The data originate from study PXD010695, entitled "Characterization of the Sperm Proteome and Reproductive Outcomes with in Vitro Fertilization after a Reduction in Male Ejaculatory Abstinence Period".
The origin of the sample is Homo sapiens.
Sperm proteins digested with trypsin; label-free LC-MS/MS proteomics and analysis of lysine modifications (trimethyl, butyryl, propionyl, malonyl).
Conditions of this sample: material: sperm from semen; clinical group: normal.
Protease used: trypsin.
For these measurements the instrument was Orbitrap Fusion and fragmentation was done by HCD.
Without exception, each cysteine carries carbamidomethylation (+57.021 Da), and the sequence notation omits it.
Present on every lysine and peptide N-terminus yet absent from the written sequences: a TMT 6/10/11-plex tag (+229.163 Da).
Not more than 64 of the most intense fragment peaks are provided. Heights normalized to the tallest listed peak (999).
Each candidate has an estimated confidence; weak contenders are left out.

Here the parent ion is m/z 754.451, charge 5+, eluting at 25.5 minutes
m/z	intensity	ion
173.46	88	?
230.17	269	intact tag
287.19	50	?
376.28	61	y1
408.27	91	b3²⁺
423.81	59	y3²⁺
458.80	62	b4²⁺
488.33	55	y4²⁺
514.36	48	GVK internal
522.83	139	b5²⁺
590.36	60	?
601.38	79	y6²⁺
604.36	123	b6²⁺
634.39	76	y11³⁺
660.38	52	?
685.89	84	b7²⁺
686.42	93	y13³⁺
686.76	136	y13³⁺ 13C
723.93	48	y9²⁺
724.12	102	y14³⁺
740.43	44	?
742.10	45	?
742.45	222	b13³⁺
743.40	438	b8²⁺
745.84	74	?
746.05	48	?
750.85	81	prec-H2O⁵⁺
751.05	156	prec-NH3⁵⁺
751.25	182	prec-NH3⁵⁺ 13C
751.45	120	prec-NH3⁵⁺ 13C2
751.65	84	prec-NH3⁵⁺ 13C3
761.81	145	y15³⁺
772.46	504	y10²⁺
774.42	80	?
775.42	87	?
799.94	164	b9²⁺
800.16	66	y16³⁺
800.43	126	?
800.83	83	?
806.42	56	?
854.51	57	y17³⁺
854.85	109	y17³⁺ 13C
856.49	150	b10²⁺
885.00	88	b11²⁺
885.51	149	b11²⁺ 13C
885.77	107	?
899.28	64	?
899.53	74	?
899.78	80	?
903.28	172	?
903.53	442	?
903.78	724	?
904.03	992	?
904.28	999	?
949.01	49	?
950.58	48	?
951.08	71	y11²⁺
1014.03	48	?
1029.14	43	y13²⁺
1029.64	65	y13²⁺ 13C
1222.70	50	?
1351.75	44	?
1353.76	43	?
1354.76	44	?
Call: VKETQYYDILGVKPSASPEEIKK, probability 99%
Molecular formula: C159[13C]20H292N33[15N]5O48
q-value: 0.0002
Source protein: DnaJ homolog subfamily A member 4 (DNAJA4, Q8WW22)
Protein positions: 2-24
Species: Homo sapiens
Measured neutral mass: 3767.219 Da
Residues the ladder does not order: V1-E3, S15-S17, P18-E19, I21-K22